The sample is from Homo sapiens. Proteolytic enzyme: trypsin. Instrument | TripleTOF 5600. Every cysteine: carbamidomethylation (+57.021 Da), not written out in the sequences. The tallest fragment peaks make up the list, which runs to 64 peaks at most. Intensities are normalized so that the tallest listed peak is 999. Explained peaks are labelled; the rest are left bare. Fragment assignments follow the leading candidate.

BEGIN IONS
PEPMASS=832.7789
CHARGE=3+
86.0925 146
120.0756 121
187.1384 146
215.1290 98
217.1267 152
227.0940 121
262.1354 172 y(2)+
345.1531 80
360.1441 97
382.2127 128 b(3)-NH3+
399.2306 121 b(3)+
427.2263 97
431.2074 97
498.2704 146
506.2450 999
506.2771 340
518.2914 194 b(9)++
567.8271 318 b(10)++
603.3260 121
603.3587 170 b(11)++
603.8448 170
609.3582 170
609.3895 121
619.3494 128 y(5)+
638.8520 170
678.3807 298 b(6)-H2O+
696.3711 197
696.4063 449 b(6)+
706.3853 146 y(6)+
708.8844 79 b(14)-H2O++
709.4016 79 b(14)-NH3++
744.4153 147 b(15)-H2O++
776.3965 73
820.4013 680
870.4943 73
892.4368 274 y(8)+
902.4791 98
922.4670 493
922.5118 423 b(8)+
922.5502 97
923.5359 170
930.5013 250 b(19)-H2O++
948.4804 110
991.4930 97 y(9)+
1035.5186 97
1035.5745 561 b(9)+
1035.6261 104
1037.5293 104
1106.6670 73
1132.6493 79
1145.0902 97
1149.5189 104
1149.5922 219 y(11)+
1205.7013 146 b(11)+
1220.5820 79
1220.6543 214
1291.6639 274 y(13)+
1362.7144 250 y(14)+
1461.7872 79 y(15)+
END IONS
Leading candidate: RIEPLSPELVAAASAVADSLPFDK
Confidence: 99%
Error: -4.9 ppm; Bonds covered: 12 of 23; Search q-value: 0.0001; Source protein: Small ribosomal subunit protein mS31 (MRPS31, Q92665); Protein's organism: Homo sapiens; Precursor neutral mass: 2495.315 Da; Order not shown by the fragments: R1-E3, P4-S6, P7-E8, S14-A15, A17-D18, L20-F22, D23-K24